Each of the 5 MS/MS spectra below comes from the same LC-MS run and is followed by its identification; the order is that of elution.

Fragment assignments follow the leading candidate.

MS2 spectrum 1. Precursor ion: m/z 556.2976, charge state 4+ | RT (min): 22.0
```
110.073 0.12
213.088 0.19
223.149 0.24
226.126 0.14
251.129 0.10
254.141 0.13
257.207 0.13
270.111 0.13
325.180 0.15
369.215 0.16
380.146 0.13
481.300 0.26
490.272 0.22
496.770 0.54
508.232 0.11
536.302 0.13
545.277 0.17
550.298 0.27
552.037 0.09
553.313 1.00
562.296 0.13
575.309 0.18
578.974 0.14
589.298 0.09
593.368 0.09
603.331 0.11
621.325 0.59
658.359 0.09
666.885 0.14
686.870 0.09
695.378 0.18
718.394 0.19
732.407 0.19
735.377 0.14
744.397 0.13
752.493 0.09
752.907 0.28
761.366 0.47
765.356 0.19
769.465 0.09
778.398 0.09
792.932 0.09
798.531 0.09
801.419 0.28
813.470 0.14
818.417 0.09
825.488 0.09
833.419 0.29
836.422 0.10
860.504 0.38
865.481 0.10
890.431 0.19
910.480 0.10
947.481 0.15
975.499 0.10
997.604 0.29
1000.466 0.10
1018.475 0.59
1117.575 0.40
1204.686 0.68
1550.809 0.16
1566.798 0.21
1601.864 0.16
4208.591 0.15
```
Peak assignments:
mz,ion
778.398,y_6
496.770,y_8++
553.313,y_9++
369.215,y_9+++
1204.686,y_10
666.885,y_11++
695.378,y_12++
752.907,y_13++
1601.864,y_14
801.419,y_14++
508.232,b_4
621.325,b_5
718.394,b_6
833.419,b_7
890.431,b_8
1018.475,b_9
1117.575,b_10
761.366,y_6-NH3
975.499,y_8-NH3
658.359,y_11-NH3++
686.870,y_12-NH3++
744.397,y_13-NH3++
1000.466,b_9-H2O
552.037,p-NH3++++
213.088,int. PD
270.111,int. PDG
380.146,int. SYE
Ranked matches:
  KSYELPDGQVITIGNERFR - 99%

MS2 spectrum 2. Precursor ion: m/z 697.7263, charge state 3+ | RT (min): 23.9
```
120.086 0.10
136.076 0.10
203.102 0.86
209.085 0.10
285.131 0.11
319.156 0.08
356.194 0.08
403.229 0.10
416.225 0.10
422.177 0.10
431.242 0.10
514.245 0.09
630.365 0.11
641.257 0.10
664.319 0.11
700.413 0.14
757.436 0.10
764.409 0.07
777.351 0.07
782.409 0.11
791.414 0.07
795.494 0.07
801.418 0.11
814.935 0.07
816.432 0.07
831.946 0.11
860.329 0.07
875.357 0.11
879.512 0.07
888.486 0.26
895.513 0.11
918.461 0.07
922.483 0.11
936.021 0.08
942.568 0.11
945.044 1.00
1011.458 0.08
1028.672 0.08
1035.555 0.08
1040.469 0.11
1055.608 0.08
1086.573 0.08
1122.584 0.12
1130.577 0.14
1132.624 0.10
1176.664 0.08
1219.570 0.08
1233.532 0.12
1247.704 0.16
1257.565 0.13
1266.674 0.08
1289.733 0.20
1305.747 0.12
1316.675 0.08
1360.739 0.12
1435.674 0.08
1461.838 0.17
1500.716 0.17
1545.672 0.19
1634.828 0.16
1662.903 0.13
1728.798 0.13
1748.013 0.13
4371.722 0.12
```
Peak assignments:
mz,ion
203.102,y_2
700.413,b_6
757.436,b_7
942.568,b_9
1176.664,b_11
1247.704,b_12
782.409,b_15++
1662.903,b_16
831.946,b_16++
888.486,b_17++
945.044,b_18++
630.365,y_12-H2O++
936.021,b_18-H2O++
136.076,immonium Y
Ranked matches:
  FPSVLRGGKYAATSQVLLPS - 90%

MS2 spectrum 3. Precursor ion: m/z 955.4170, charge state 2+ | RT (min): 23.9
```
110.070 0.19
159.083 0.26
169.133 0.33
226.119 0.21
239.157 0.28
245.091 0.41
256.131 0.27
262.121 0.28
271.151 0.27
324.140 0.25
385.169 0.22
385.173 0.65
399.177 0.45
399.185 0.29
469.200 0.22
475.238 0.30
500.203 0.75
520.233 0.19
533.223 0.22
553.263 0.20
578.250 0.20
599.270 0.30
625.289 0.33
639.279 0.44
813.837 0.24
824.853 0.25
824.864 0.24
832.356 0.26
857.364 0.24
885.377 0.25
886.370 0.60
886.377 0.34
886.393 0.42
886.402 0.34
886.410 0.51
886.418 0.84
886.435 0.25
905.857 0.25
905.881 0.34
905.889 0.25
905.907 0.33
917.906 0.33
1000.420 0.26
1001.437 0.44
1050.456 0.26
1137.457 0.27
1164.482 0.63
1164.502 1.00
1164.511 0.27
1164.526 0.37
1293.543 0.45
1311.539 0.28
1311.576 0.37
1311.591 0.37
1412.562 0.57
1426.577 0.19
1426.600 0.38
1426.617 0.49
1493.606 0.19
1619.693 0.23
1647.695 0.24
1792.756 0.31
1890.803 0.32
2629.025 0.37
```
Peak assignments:
mz,ion
262.121,y_2
399.177,y_3
886.402,y_7
1001.437,y_8
1164.482,y_9
1311.576,y_10
1426.577,y_11
813.837,y_13++
857.364,y_14++
905.881,y_15++
599.270,b_6
824.853,b_14++
917.906,b_15++
1293.543,y_10-H2O
1792.756,y_15-H2O
169.133,a_2
256.131,int. PSA
385.173,int. PSAE
500.203,int. PSAED
110.070,immonium H
Ranked matches:
  VPSAEDFYDCRVEHWG - 99%

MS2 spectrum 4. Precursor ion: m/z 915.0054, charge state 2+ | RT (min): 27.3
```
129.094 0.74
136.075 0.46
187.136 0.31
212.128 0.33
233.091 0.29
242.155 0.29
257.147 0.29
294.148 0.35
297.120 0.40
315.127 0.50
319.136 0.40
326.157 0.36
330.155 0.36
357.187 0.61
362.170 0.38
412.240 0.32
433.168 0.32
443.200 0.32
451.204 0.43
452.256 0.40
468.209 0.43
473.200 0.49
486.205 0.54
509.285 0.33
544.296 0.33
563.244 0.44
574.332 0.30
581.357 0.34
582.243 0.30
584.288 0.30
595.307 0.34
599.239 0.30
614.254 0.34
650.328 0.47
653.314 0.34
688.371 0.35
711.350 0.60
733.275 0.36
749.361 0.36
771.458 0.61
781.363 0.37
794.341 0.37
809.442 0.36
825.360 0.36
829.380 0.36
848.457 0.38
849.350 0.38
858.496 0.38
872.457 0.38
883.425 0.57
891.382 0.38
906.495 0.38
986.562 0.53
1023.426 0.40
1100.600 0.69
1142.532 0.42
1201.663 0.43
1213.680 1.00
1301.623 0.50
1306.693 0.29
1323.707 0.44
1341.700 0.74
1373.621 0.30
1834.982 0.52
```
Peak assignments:
mz,ion
771.458,b_7
858.496,b_8
986.562,b_9
1100.600,b_10
1213.680,b_11
1341.700,y_12-H2O
906.495,p-NH3++
Ranked matches:
  LDKLTVTSQNLQLENL - 90%

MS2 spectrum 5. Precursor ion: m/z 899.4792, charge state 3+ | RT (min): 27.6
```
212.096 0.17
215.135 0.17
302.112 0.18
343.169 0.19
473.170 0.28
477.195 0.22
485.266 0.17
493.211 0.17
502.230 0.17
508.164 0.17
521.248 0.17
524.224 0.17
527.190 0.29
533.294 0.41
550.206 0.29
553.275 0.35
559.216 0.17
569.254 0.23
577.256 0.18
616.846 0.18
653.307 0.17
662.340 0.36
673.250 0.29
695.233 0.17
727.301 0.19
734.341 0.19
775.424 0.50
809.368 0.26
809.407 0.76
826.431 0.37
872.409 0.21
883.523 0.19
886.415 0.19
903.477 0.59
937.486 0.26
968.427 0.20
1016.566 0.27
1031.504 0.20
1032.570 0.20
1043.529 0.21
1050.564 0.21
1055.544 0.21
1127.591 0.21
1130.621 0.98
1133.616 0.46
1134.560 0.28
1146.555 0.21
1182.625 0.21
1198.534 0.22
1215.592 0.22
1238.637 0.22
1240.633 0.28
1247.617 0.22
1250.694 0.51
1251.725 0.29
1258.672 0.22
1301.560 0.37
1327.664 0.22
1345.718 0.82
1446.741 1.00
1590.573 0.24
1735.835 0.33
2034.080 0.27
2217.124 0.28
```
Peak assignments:
mz,ion
533.294,y_4
662.340,y_5
775.424,y_6
903.477,y_7
1016.566,y_8
1130.621,y_9
1258.672,y_10
1345.718,y_11
1446.741,y_12
809.407,b_7
937.486,b_8
1050.564,b_9
1250.694,b_11
1240.633,y_10-H2O
1327.664,y_11-H2O
1032.570,b_9-H2O
1133.616,b_10-H2O
616.846,b_11-H2O++
Ranked matches:
  [-17.0265]-QQQGRLDKLTVTSQNLQLENLRM - 90%

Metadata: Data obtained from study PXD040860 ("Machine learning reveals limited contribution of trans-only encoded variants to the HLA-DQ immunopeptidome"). Biological source: Homo sapiens. Recorded for this sample: run type: fraction series; strain: IHW09093; material: HLA-homozygous B lymphoblastoid cells; medium: RPMI with 15% fetal bovine serum and sodium pyruvate; extract: HLA-DQ-bound peptides (SPVL3 antibody affinity eluate); fraction: RP-HPLC fraction 23. There was no protease digestion in this experiment. Instrument for these spectra: TripleTOF 5600.